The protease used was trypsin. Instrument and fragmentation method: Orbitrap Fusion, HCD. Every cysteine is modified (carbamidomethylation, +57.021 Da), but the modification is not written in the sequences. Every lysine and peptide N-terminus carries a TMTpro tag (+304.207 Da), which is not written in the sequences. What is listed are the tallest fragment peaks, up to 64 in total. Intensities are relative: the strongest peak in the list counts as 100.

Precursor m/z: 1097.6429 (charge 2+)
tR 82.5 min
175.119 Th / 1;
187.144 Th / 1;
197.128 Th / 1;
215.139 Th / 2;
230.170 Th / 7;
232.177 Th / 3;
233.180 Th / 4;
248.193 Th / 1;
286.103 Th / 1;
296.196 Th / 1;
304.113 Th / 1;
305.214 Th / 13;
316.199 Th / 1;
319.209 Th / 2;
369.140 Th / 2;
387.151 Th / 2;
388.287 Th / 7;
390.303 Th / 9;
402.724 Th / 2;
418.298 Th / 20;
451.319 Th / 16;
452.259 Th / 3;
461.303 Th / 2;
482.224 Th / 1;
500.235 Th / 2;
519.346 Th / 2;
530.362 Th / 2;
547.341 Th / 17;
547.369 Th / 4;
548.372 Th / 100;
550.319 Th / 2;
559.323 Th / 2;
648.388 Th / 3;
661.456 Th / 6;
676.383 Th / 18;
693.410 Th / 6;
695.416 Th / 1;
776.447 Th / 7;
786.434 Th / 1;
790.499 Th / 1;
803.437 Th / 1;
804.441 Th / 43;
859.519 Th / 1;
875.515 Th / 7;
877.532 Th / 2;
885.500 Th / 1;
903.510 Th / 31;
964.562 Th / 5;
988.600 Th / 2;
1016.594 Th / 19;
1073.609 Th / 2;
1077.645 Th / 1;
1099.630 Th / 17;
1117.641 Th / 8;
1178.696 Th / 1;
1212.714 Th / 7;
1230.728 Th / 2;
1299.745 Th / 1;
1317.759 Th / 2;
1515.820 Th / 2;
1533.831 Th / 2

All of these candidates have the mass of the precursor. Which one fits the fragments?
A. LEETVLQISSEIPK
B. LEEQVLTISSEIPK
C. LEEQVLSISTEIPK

It's B: LEEQVLTISSEIPK.

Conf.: firm, 99%
Explained peaks: internal LT-CO 187.144; internal LT-H2O 197.128; internal LT 215.139; internal SSE-H2O 286.103; internal SSE 304.113; tag ion 305.214; internal EEQ-H2O 369.140; internal EEQ 387.151; a1 390.303; b1 418.298; y1 451.319; a2 519.346; y2-H2O 530.362; b2 547.341; y2 548.372; a3 648.388; y3 661.456; b3 676.383; a4 776.447; b4-H2O 786.434; y4 790.499; b4 804.441; y5-H2O 859.519; a5 875.515; y5 877.532; b5-H2O 885.500; b5 903.510; y6 964.562; a6 988.600; b6 1016.594; y7 1077.645; b7-H2O 1099.630; b7 1117.641; y8 1178.696; b8-H2O 1212.714; b8 1230.728; b9-H2O 1299.745; b9 1317.759; b11-H2O 1515.820; b11 1533.831